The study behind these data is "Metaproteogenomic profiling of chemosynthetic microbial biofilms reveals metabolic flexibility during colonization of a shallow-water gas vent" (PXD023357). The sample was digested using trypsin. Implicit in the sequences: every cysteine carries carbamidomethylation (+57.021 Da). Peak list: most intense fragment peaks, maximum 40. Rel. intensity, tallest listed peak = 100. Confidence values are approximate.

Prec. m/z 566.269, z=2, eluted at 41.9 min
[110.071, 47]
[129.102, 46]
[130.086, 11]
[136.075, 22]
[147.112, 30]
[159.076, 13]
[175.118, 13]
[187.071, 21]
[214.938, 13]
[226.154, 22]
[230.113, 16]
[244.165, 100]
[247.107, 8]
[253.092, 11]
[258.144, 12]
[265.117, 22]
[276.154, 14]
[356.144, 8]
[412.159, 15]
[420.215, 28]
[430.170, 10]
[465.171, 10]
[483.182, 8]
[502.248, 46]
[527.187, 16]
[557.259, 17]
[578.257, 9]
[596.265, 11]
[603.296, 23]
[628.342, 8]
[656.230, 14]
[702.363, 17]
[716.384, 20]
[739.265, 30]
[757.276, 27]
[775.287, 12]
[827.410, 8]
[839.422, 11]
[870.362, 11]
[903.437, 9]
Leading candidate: EYHDETLPK, 99%
PTMs: none | Theoretical neutral mass: 1130.5244 Da | Matched intensity: 63% | Bonds covered: 5 of 8 | Measured neutral mass: 1130.523 Da
Annotation: 147.112 is y1 +K; 244.165 is y2 +P; 702.363 is y6; 839.422 is y7 +H; 420.215 is y7^2; 430.170 is b3 +EYH; 775.287 is b6 +DET; 129.102 is y1-H2O; 130.086 is y1-NH3; 226.154 is y2-H2O; 412.159 is b3-H2O; 527.187 is b4-H2O; 656.230 is b5-H2O; 757.276 is b6-H2O; 870.362 is b7-H2O; 265.117 is a2; 557.259 is p-H2O^2; 253.092 is int. HD; 483.182 is int. HDET; 110.071 is imm. H; 136.075 is imm. Y